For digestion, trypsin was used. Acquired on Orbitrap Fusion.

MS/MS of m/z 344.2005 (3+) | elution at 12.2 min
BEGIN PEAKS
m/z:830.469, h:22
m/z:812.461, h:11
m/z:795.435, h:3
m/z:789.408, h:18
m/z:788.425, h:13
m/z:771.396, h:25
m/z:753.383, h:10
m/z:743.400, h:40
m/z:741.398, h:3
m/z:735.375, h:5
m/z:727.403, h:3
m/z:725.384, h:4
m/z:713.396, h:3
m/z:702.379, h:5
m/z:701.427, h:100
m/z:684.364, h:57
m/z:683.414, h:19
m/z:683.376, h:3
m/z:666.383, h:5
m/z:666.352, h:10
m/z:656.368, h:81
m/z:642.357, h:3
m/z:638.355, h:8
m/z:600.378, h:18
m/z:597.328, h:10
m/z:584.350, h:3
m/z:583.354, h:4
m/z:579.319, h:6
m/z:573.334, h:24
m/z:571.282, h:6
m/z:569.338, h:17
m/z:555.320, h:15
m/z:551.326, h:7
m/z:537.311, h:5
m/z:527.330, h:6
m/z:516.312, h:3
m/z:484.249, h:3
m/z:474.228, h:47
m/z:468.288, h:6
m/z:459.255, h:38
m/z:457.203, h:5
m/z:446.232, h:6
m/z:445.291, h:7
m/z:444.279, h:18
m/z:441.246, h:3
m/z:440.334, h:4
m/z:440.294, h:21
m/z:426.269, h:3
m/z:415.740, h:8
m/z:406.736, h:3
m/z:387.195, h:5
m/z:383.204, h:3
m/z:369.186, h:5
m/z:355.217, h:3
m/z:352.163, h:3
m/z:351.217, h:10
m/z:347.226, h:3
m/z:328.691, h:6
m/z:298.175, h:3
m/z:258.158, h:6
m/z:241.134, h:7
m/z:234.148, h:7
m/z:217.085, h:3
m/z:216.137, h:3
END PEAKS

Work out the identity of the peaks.
234.148 (y2 +SK) | 347.226 (y3 +L) | 444.279 (y4 +P) | 600.378 (y5 +R) | 701.427 (y6 +T) | 351.217 (y6 2+) | 830.469 (y7 +E) | 415.740 (y7 2+) | 459.255 (y8 2+ +S) | 684.364 (b6) | 426.269 (y4-H2O) | 583.354 (y5-NH3) | 683.414 (y6-H2O) | 812.461 (y7-H2O) | 406.736 (y7-H2O 2+) | 666.352 (b6-H2O) | 656.368 (a6) | 298.175 (internal PLS) | 369.186 (internal ETR-H2O) | 387.195 (internal ETR) | 468.288 (internal TRPL) | 474.228 (internal SETR) | 484.249 (internal ETRP)

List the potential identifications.
ISETRPLSK (secure)

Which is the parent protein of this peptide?
Small ribosomal subunit protein uS17 (rpsQ, A0A1G5J755, Flavobacterium anhuiense), residues 64 to 72.

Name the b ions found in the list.
b6.

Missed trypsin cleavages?
No, none.

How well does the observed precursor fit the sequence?
The calculated m/z equals 344.2012; accordingly, the error equals -2.1 ppm.